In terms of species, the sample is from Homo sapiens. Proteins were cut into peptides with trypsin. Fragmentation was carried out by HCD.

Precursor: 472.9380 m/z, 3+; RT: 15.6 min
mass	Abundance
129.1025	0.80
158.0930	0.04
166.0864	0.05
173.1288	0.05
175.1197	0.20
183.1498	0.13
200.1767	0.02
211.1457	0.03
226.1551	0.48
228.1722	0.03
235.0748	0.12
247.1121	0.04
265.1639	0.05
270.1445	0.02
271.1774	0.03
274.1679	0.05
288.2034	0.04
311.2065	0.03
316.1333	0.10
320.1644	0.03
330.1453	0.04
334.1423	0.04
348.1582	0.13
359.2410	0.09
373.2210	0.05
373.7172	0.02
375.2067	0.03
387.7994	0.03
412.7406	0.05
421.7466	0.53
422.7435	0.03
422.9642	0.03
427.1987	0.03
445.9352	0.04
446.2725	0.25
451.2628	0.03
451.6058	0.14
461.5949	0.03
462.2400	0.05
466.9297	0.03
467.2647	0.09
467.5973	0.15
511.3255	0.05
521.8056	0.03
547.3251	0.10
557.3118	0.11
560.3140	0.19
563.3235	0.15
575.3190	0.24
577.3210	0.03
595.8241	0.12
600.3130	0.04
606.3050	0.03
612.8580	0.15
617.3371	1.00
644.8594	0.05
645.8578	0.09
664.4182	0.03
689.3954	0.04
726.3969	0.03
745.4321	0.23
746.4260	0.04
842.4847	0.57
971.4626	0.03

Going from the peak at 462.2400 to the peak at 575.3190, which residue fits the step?
The spacing comes out at 113.0790. That corresponds to leucine or isoleucine (L/I), residue mass 113.0841.

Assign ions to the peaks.
y1 175.1197
y2 288.2034
y3 359.2410
y4 446.2725
y5 560.3140
y6 617.3371
y7 745.4321
y7^2 373.2210
y8 842.4847
y8^2 421.7466
y10^2 521.8056
y12^2 644.8594
b2 228.1722
b3 375.2067
b4 462.2400
b5 575.3190
y1-NH3 158.0930
y2-NH3 271.1774
y6-NH3 600.3130
y8-H2O^2 412.7406
y12-CH4SO^2 612.8580
b2-NH3 211.1457
b3-CH4SO 311.2065
b5-CH4SO 511.3255
b5-H2O 557.3118
a2 200.1767
a5 547.3251
precursor-CH4SO^3 451.6058
precursor-H2O^3 466.9297
precursor-NH3^3 467.2647
int(PK) 226.1551
int(M[Oxidation]S) 235.0748
int(VM[Oxidation]) 247.1121
int(VM[Oxidation]S-H2O) 316.1333
int(VM[Oxidation]S) 334.1423
int(M[Oxidation]SI) 348.1582
precursor-NH3^3+i 467.5973

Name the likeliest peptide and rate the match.
1. KVM[Oxidation]SIPKGNSALR	almost certain, 99%

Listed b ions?
b2, b3, b4 and b5.

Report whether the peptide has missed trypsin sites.
2, after K1 and K7.

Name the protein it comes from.
Protein adenylyltransferase FICD (FICD, Q9BVA6), residues 204 to 216.

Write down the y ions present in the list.
y1, y2, y3, y4, y5, y6, y7, y8, y10 and y12.